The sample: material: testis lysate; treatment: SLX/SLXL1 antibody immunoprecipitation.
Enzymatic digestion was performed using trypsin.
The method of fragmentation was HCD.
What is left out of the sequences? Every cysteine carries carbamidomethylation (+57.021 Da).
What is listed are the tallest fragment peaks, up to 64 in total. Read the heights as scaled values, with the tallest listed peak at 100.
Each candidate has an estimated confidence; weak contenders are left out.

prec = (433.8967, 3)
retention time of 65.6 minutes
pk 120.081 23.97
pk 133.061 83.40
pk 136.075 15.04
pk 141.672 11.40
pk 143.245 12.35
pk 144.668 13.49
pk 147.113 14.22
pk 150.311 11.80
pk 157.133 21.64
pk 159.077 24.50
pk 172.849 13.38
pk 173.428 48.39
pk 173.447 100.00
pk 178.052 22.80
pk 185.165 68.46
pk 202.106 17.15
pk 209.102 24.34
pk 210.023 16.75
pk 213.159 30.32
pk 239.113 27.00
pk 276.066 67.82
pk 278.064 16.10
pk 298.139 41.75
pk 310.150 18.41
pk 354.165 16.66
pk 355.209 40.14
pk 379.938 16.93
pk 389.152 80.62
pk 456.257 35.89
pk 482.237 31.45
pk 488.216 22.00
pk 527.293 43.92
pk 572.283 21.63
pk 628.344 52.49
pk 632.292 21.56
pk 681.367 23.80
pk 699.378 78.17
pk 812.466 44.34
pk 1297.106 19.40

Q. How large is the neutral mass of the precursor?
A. 1298.668 Da. Working: subtract the proton mass 1.00728 from the m/z, then multiply by 3.

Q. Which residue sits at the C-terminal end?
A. Lysine (K).

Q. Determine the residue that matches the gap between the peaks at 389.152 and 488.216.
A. They sit 99.064 apart, and that matches valine (V) (residue mass 99.068).

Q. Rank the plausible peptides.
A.
#1 DCLVLATATHAK, 99%

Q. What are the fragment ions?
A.
- y1, 147.113
- y3, 355.209
- y4, 456.257
- y5, 527.293
- y6, 628.344
- y7, 699.378
- y8, 812.466
- b2, 276.066
- b3, 389.152
- b4, 488.216
- y7-18, 681.367
- internal ATH, 310.150